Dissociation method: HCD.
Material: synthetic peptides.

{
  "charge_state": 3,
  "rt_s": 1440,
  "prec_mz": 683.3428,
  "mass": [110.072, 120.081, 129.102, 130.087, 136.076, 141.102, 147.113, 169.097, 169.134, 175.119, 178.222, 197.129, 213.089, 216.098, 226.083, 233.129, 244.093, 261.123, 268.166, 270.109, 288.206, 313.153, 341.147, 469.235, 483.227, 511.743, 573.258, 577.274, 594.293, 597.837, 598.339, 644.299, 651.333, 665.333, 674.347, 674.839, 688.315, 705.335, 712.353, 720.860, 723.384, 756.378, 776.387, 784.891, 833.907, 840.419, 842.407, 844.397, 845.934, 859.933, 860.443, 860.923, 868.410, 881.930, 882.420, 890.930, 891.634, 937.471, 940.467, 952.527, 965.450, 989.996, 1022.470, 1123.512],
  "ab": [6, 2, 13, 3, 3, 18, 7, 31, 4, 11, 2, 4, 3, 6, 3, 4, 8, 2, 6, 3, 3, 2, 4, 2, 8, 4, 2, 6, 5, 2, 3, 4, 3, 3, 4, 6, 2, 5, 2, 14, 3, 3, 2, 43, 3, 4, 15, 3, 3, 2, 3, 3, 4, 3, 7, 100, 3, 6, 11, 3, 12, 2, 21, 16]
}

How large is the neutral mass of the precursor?
Using (m/z − 1.00728) × 3, the mass is 2047.007 Da.

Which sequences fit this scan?
- APVPDGAPSRYPPVATC(cam)HR, probability 0.99

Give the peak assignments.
{"immonium H": 110.072, "immonium Y": 136.076, "a2+": 141.102, "b2+": 169.097, "internal-PV-CO": 169.134, "y1+": 175.119, "internal-PV": 197.129, "internal-PD": 213.089, "internal-YP-CO": 233.129, "internal-DGA": 244.093, "internal-YP": 261.123, "b3+": 268.166, "internal-PDG": 270.109, "internal-GAPS": 313.153, "internal-PDGA": 341.147, "y8++": 469.235, "y4+": 573.258, "y16+++": 594.293, "y5+": 644.299, "y12-NH3++": 712.353, "y12++": 720.860, "y13++": 756.378, "y14-NH3++": 776.387, "y14++": 784.891, "y7+": 840.419, "y15++": 842.407, "b17-H2O++": 859.933, "y16-H2O++": 881.930, "y16-NH3++": 882.420, "y16++": 890.930, "y8+": 937.471, "y17++": 940.467}